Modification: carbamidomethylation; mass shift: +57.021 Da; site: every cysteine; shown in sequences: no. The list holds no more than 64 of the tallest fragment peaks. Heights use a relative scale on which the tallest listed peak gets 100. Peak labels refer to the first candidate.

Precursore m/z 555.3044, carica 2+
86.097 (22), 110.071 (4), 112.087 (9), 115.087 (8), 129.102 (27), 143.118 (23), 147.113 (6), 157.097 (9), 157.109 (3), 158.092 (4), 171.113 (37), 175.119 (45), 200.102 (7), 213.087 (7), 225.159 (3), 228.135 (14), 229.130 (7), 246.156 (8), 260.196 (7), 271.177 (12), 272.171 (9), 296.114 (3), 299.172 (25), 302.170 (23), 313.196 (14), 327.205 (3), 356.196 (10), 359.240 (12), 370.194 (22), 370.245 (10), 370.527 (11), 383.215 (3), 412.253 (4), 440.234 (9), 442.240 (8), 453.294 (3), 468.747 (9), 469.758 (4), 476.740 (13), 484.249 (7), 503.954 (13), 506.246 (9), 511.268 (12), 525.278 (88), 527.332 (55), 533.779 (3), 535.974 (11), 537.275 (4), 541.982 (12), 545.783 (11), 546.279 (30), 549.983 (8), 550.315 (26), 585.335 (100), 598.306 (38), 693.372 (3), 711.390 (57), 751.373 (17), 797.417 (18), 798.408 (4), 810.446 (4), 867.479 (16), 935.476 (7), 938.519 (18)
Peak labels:
86.097: Imm-L/I
112.087: Imm-R-NH3
129.102: a2
157.097: b2
157.109: y1-H2O
158.092: y1-NH3
175.119: y1
229.130: y2-NH3
246.156: y2
313.196: b3
359.240: y3
468.747: y8-NH3^2
525.278: b5
585.335: y5
751.373: b7
797.417: y7
Candidate peptides: {"GVRPDPEIAR": "99%"}
Modified residues: none | Mass error: -4.2 ppm | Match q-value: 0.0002 | Protein: Hydrolase (FRAAL4405, Q0RHH9) | Location: 170-179 | Measured neutral mass: 1108.594 Da

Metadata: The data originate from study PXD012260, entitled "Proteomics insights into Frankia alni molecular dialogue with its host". Sample organism: Frankia alni ACN14a. Experimental condition: strain: ACN14a. The proteins had been digested by trypsin. Acquisition instrument: Q Exactive.